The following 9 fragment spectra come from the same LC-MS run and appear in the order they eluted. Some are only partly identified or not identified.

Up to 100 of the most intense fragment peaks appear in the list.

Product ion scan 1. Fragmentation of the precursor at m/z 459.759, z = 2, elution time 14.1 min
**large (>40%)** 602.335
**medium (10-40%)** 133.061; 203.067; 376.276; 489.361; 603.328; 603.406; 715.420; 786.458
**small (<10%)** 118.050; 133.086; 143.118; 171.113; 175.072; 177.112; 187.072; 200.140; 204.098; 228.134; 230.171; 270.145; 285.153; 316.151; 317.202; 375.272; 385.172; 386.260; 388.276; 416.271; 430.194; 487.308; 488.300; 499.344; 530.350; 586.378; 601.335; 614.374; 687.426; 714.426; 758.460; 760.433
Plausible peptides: none found
Neutral mass: 917.503 Da

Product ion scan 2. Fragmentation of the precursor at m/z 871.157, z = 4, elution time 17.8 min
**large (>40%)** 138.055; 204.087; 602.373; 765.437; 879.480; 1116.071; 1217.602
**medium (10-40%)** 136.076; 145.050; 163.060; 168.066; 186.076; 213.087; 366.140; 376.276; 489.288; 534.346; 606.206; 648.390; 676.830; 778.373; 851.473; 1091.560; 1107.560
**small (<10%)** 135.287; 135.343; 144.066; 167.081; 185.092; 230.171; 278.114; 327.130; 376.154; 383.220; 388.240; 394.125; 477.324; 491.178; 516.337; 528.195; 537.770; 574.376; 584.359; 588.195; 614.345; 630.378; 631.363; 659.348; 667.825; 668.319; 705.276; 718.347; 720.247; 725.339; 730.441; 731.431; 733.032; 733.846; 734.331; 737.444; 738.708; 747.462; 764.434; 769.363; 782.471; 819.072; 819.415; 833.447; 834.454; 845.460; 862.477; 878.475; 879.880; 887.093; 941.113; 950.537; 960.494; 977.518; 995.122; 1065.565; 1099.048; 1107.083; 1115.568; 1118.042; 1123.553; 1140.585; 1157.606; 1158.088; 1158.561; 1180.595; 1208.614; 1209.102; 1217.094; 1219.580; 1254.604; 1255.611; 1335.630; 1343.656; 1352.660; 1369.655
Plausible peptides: not identified
Neutral mass: 3480.599 Da

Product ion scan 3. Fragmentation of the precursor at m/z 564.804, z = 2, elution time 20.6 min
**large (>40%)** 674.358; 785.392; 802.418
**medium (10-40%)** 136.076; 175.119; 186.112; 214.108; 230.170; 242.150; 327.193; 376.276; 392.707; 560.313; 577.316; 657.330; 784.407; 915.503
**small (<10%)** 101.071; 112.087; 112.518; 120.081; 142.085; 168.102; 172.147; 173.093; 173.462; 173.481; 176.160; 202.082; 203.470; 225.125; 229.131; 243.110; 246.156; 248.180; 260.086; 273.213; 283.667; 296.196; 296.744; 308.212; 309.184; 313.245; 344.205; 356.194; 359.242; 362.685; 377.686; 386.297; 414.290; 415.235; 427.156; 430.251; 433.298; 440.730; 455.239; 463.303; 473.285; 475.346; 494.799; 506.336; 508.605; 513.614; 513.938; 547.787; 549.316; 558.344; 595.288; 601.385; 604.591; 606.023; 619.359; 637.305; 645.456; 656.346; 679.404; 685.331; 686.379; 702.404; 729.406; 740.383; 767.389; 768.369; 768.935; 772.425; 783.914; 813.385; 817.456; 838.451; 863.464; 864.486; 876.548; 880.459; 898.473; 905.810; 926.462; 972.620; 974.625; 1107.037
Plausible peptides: none found
Neutral mass: 1127.593 Da

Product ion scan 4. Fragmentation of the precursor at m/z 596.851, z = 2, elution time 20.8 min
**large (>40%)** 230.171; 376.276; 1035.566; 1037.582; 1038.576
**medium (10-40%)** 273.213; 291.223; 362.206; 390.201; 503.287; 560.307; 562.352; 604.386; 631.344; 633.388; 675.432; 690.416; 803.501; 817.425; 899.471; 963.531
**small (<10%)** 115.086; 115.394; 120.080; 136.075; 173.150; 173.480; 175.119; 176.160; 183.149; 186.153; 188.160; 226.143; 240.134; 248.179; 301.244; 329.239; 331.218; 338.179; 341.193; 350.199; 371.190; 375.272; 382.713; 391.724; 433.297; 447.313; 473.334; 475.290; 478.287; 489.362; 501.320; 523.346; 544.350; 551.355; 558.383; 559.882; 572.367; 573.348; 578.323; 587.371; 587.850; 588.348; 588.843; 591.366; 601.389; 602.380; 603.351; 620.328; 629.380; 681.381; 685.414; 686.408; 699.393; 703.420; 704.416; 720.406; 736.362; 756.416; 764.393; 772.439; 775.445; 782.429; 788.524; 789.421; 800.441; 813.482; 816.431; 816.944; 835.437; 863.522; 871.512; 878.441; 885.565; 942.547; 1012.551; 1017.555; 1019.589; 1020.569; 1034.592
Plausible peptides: unknown
Neutral mass: 1191.687 Da

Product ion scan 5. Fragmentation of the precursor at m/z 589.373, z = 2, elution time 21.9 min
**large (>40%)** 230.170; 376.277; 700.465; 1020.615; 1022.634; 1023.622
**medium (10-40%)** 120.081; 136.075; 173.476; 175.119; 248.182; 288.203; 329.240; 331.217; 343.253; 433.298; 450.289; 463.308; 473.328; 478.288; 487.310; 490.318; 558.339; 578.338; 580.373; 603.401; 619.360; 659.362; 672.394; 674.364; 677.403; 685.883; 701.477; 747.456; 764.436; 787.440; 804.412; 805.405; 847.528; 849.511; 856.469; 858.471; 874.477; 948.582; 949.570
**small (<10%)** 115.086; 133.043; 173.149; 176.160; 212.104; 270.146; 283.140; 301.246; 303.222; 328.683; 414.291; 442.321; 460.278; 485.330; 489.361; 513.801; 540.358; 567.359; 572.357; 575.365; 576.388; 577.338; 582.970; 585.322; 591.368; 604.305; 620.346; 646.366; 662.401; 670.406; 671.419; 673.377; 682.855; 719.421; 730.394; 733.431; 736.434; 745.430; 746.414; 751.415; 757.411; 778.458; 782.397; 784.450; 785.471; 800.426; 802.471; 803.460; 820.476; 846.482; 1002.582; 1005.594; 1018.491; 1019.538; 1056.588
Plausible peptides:
1) [+229.1629]-TFPLGGK[+229.1629], probability 90%
Modifications: a TMT 6/10/11-plex tag on the N-terminus and a TMT 6/10/11-plex tag on K7
Calculated monoisotopic mass: 1176.7272 Da
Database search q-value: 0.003
Neutral mass: 1176.731 Da
Order not fixed by the main ion series: none
Peak labels:
376.277,y1
433.298,y2
490.318,y3
603.401,y4
700.465,y5
847.528,y6
331.217,b1
478.288,b2
745.430,b5
802.471,b6
460.278,b2-H2O
670.406,b4-H2O
784.450,b6-H2O
303.222,a1
450.289,a2
580.373,precursor-H2O²⁺
120.081,imm. F
230.170,intact tag

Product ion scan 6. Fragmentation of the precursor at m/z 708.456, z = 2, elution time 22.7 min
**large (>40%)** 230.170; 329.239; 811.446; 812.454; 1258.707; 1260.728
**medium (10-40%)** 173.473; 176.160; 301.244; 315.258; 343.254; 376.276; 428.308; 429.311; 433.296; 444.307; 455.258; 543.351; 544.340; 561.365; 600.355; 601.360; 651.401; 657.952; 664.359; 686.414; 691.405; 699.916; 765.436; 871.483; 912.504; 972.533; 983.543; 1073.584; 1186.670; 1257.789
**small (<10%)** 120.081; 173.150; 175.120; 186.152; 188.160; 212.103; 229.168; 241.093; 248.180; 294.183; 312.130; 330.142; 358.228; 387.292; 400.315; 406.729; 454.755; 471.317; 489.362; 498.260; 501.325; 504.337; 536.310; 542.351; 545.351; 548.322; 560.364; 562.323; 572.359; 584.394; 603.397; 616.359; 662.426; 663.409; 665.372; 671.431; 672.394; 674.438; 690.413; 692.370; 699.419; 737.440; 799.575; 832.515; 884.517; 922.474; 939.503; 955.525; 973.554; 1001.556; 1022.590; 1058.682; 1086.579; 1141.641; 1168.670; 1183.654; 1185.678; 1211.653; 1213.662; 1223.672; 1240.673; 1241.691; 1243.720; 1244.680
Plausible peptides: no reliable match
Neutral mass: 1414.897 Da

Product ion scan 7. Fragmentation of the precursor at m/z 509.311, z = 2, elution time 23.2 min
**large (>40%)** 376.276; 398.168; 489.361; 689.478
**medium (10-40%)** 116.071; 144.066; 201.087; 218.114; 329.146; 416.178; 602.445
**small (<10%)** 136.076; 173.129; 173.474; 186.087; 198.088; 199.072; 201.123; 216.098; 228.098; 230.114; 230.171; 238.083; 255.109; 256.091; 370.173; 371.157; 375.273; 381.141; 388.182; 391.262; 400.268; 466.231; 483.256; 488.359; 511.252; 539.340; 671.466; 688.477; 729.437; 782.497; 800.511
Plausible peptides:
1) [+42.0106]-ASQISIK[+229.1629], probability 25%
Neutral mass: 1016.607 Da
Peak labels:
376.276,y1
489.361,y2
689.478,y4
201.087,b2
329.146,b3
671.466,y4-H2O
800.511,y5-NH3
400.268,y5-H2O²⁺
511.252,b5-H2O
173.129,internal-IS-CO
198.088,internal-SQ-H2O
201.123,internal-IS
216.098,internal-SQ
230.171,intact tag

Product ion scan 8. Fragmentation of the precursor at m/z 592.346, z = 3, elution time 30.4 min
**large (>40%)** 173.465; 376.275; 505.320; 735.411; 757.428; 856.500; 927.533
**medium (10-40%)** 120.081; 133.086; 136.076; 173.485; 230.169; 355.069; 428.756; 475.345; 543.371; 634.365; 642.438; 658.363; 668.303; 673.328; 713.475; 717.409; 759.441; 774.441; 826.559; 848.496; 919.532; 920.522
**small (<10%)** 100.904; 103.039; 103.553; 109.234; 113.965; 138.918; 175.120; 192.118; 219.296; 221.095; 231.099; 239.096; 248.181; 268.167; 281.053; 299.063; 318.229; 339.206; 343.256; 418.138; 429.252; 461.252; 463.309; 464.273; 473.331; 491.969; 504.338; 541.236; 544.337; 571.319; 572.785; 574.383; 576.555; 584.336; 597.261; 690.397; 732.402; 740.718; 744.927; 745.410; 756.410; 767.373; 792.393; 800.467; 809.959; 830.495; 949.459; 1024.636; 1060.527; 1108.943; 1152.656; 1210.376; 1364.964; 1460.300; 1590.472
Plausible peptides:
1) [+229.1629]-LEGEVVALTEEK[+229.1629], probability 99%
Modifications: a TMT 6/10/11-plex tag on the N-terminus and a TMT 6/10/11-plex tag on K12
Calculated monoisotopic mass: 1774.0130 Da
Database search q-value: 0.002
Neutral mass: 1774.016 Da
Order not fixed by the main ion series: E2-E4
Peak labels:
376.275,y1
505.320,y2
634.365,y3
735.411,y4
848.496,y5
919.532,y6
343.256,b1
658.363,b4
757.428,b5
856.500,b6
927.533,b7
231.099,internal-TE
230.169,intact tag

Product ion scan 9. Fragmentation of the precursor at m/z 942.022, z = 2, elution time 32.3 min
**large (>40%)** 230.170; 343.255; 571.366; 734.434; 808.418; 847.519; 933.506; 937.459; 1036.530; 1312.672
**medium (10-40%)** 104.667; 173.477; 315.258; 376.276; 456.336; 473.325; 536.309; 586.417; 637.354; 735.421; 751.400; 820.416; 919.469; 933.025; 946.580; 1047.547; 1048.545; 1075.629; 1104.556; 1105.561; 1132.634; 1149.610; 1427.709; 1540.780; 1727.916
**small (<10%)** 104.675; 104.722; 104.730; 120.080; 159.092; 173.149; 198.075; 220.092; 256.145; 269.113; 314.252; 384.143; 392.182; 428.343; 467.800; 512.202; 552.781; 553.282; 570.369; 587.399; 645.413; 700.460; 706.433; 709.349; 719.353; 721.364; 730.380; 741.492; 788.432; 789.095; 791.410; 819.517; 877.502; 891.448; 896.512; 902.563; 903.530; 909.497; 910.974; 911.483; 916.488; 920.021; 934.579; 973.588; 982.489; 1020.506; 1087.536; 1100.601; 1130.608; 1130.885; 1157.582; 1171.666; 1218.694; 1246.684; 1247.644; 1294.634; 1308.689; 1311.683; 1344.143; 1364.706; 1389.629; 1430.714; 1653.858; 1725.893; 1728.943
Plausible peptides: no confident match
Neutral mass: 1882.029 Da

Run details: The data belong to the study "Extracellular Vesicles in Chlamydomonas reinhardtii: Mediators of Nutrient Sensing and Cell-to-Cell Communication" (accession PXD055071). organism=Chlamydomonas reinhardtii. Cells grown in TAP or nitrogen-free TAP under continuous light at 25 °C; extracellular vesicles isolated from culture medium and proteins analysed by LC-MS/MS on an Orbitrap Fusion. Recorded for this sample: material: extracellular vesicles from culture medium. Digestion was done with trypsin. MS instrument: Orbitrap Fusion | fragmentation: HCD.